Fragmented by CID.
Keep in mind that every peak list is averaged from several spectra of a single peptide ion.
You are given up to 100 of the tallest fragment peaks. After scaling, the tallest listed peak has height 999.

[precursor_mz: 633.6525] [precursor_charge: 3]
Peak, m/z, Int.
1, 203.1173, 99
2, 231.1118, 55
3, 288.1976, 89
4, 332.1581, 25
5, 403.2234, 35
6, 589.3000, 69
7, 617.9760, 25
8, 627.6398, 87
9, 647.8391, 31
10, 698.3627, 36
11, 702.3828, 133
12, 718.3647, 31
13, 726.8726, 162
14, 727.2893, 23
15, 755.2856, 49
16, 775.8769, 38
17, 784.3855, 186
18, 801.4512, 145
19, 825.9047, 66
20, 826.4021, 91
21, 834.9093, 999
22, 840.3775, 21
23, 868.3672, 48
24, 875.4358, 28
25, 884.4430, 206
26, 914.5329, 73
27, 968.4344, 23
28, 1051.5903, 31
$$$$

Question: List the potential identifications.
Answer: MVTDGTENHLVLWDLR
Est. probability: 99%
Other contenders: none

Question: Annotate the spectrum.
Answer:
203.1173  a2
231.1118  b2
288.1976  y2
332.1581  b3
403.2234  y3
589.3000  y4
627.6398  precursor-H2O(3+)
647.8391  y10(2+)
698.3627  y11(2+)
702.3828  y5
718.3647  y12-NH3(2+)
726.8726  y12(2+)
775.8769  y13-NH3(2+)
784.3855  y13(2+)
801.4512  y6
825.9047  y14-H2O(2+)
826.4021  y14-NH3(2+)
834.9093  y14(2+)
875.4358  y15-H2O(2+)
884.4430  y15(2+)
914.5329  y7
1051.5903  y8

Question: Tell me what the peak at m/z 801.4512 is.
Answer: The ion y6 gives the peak at m/z 801.4512; it corresponds to the last 6 residues (VLWDLR), charge 1+.